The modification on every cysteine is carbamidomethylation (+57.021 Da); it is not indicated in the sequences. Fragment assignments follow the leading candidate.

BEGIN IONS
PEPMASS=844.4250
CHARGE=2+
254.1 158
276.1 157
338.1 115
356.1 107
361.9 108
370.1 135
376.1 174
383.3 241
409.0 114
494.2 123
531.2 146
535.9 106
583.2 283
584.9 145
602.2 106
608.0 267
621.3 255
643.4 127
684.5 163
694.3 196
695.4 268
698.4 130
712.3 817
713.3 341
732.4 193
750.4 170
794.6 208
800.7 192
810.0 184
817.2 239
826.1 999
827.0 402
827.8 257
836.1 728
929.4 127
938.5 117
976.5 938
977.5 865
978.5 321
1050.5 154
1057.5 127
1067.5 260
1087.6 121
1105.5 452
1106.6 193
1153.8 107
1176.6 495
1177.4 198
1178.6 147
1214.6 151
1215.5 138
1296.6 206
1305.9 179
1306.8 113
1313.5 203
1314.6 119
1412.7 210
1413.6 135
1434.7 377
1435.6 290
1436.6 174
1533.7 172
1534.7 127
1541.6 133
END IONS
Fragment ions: b(2) 254.1, y(2) 276.1, b(3) 383.3, b(4)-H2O 494.2, b(5) 583.2, b(10) 2+ 608.0, y(5) 621.3, b(6)-H2O 694.3, b(6)-NH3 695.4, b(6) 712.3, b(6) 13C 713.3, y(6)-H2O 732.4, y(6) 750.4, b(8) 938.5, y(8) 976.5, b(9)-NH3 1050.5, b(9) 1067.5, y(9)-H2O 1087.6, y(9) 1105.5, y(9) 13C 1106.6, y(10) 1176.6, y(10) 13C 1177.4, b(10) 1214.6, b(10) 13C 1215.5, b(11)-NH3 1296.6, b(11) 1313.5, b(11) 13C 1314.6, b(12) 1412.7, b(12) 13C 1413.6, y(12) 1434.7, y(12) 13C 1435.6, y(13) 1533.7, y(13) 13C 1534.7, b(13) 1541.6
Call: [+26.0157]-KVEEAEPEEFVVEK
Estimated confidence: likely

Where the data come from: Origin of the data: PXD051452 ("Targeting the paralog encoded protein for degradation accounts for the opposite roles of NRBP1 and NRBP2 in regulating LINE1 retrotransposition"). The sample is from Homo sapiens. The study asks how the paralogous pseudokinases NRBP1 and NRBP2 regulate LINE1 retrotransposition. Endogenous NRBP1/2 was immunoprecipitated from MCF-7 cells with an antibody recognising both proteins and compared with a normal rabbit IgG control, in three replicates, to define the interactome. Experimental condition: strain: MCF-7; material: cells; extract: immunoprecipitate, in-gel trypsin digest. The peptides result from digestion with trypsin. Low-resolution MS/MS; allow 0.5 m/z on fragment masses.